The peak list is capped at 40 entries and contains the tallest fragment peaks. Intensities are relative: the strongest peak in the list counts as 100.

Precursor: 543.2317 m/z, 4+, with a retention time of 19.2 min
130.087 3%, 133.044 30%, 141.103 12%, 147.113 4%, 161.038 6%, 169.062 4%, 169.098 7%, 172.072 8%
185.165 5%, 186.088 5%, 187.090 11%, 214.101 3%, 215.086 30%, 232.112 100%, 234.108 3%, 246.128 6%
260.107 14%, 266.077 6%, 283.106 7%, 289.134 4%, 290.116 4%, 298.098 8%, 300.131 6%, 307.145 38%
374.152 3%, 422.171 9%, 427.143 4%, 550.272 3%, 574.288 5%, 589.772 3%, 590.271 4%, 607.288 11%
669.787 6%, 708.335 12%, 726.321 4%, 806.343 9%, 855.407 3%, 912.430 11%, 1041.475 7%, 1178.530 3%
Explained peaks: y1 +K = 147.113, y2 +C(+57.02) = 307.145, y3 +D = 422.171, y4 +K = 550.272, y5 +G = 607.288, y6 +T = 708.335, y7 +F = 855.407, y8 +G = 912.430, y9 +E = 1041.475, y10 +H = 1178.530, y10^2 = 589.772, y11^2 +C(+57.02) = 669.787, y12^2 +I = 726.321, y13^2 +C(+57.02) = 806.343, b2 +C(+57.02)V = 260.107, b3 +N = 374.152, y1-NH3 = 130.087, y2-H2O = 289.134, y2-NH3 = 290.116, y5-NH3 = 590.271, a1 = 133.044, a2 = 232.112, internal NG = 172.072, internal GQ = 186.088, internal C(+57.02)H = 298.098, internal NGQ = 300.131, internal C(+57.02)HE = 427.143
Assignment: C(+57.02)VNGQC(+57.02)IC(+57.02)HEGFTGKDC(+57.02)K (high)
Mods: carbamidomethylation on C1, carbamidomethylation on C6, carbamidomethylation on C8 and carbamidomethylation on C17
Elemental formula: C86H136N28O30S4
Calculated mass: 2168.8860 Da
Precursor mass error: +5.4 ppm
Organism: Mus musculus
Neutral mass: 2168.898 Da
Order not fixed by the main ion series: C1-V2, G4-Q5

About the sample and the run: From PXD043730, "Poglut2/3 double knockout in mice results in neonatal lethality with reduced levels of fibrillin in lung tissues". Sample organism: Mus musculus. Digestion protease: trypsin. Measured on Q Exactive (HCD).